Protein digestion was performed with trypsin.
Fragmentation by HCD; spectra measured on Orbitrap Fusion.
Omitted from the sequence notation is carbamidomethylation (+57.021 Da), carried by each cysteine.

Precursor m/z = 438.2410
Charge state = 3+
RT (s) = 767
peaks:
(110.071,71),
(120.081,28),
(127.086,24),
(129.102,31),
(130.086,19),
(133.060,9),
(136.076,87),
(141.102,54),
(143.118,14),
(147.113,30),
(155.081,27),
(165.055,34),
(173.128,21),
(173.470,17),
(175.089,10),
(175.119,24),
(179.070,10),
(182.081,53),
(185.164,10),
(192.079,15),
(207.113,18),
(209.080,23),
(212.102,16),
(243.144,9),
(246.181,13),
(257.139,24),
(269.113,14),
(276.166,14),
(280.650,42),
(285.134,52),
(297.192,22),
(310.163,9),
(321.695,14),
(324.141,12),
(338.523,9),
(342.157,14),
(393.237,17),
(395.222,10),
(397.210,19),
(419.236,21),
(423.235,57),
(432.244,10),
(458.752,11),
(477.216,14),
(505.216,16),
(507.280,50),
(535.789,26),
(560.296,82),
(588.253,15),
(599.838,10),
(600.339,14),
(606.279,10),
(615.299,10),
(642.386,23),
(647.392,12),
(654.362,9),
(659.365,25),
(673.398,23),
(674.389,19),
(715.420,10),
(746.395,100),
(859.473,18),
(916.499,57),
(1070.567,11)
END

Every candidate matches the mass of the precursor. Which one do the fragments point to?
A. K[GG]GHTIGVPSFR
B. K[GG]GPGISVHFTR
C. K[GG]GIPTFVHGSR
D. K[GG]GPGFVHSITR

It's B: K[GG]GPGISVHFTR. Matching b and y ions: 4 for A, 14 for B, 4 for C and 8 for D.

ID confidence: very strong, 99%
Assignments:
175.119 → y1
276.166 → y2
423.235 → y3
560.296 → y4
280.650 → y4^2
659.365 → y5
746.395 → y6
859.473 → y7
916.499 → y8
458.752 → y8^2
507.280 → y9^2
338.523 → y9^3
1070.567 → y10
535.789 → y10^2
654.362 → b6
212.102 → internal GPG
110.071 → immonium H
120.081 → immonium F